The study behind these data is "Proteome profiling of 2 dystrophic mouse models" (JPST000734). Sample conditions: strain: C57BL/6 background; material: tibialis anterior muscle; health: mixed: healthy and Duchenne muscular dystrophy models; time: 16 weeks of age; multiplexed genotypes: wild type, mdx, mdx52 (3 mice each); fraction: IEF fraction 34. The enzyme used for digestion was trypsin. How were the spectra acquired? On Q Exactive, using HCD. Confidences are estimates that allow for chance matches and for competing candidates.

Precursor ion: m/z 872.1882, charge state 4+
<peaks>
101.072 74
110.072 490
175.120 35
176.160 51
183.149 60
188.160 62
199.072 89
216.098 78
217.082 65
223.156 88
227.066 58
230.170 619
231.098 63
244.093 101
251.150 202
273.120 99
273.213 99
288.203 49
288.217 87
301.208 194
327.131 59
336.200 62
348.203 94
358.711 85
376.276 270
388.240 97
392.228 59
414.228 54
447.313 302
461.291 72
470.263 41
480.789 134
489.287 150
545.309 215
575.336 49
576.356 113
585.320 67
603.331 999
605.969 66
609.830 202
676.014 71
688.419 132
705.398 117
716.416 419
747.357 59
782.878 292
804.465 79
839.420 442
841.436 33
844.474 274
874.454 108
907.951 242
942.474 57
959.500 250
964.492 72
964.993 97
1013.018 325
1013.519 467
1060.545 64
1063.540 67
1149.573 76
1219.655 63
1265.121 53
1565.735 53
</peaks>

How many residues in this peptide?
Residue count: 27.

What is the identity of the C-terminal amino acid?
K (lysine).

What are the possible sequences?
[+229.1629]-ASTNIQDTEGNTPLHLAC[+57.0215]DEERVEEAK[+229.1629] (0.99)

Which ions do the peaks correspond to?
603.331,b4
230.170,whole tag
110.072,imm H
1013.519,y15++ iso1
839.420,y12++
716.416,b5
1013.018,y15++
447.313,y2
782.878,y11++
844.474,b6
376.276,y1
959.500,b7
907.951,y13++
545.309,y7++
251.150,internal LH
609.830,y8++
301.208,b1
489.287,b3
480.789,y6++
688.419,a5
705.398,y4
576.356,y3
244.093,internal QD
273.120,internal GNT
273.213,a1
964.993,y14++ iso1
388.240,b2
348.203,internal PLH
199.072,internal DT-H2O
223.156,internal LH-CO
804.465,y5
216.098,internal TN
101.072,imm Q
964.492,y14++
461.291,a3
1063.540,y16++
585.320,b4-H2O
217.082,internal DT
1060.545,b8
231.098,internal TE
747.357,y10++
942.474,b7-NH3
575.336,a4

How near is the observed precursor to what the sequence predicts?
Expected m/z 872.1859; deviation +2.6 ppm.

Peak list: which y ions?
y1, y2, y3, y4, y5, y6, y7, y8, y10, y11, y12, y13, y14, y15 and y16.

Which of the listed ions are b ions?
b1, b2, b3, b4, b5, b6, b7 and b8.

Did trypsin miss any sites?
The chain stayed uncut after R22, which makes 1.